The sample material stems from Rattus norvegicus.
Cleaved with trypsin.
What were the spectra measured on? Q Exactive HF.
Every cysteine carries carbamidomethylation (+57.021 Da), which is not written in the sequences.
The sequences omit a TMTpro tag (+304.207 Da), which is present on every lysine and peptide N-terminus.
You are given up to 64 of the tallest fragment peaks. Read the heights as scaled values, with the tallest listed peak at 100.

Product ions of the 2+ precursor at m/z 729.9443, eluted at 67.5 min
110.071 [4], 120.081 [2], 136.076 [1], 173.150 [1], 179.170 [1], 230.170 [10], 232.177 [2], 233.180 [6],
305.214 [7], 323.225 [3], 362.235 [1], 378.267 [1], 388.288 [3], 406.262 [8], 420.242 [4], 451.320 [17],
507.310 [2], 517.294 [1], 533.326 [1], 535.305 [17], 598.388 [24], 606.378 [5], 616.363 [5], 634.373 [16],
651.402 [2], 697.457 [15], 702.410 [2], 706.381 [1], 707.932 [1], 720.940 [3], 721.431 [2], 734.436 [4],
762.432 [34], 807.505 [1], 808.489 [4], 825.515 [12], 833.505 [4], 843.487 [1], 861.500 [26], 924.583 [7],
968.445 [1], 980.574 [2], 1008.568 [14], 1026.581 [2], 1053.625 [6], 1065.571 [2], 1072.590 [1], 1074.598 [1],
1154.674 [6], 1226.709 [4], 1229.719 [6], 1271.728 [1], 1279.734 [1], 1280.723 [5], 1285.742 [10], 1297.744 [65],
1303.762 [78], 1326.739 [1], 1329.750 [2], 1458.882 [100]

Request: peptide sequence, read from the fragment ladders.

Since the precursor at m/z 729.9443 has charge 2+, its neutral mass is 1457.874 Da.

y series, read from the C-terminus, beginning at water plus a proton (19.018):
y1 451.320: +432.302 = K(+304.21)
y2 598.388: +147.068 = F
y3 697.457: +99.069 = V
y4 825.515: +128.058 = Q
y5 924.583: +99.068 = V
y6 1053.625: +129.042 = E
Final y -> MH+: 405.26 = T with the terminal +304.21

b ladder, starting at 1.007 for a proton, read from the N-terminus:
b1 406.262: +405.255 = T with the terminal +304.21
b2 535.305: +129.043 = E
b3 634.373: +99.068 = V
b4 762.432: +128.059 = Q
b5 861.500: +99.068 = V
b6 1008.568: +147.068 = F
Delta (MH+ - H2O - last b): 432.30 = K(+304.21)

It matches TEVQVFK, which is 1457.874 Da by calculation.

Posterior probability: 99%
Annotation:
120.081 immonium F
305.214 cleaved tag
378.267 a1
406.262 b1
451.320 y1
507.310 a2
517.294 b2-H2O
535.305 b2
598.388 y2
606.378 a3
616.363 b3-H2O
634.373 b3
697.457 y3
720.940 prec-H2O++
721.431 prec-NH3++
734.436 a4
762.432 b4
807.505 y4-H2O
808.489 y4-NH3
825.515 y4
833.505 a5
843.487 b5-H2O
861.500 b5
924.583 y5
980.574 a6
1008.568 b6
1053.625 y6
1458.882 prec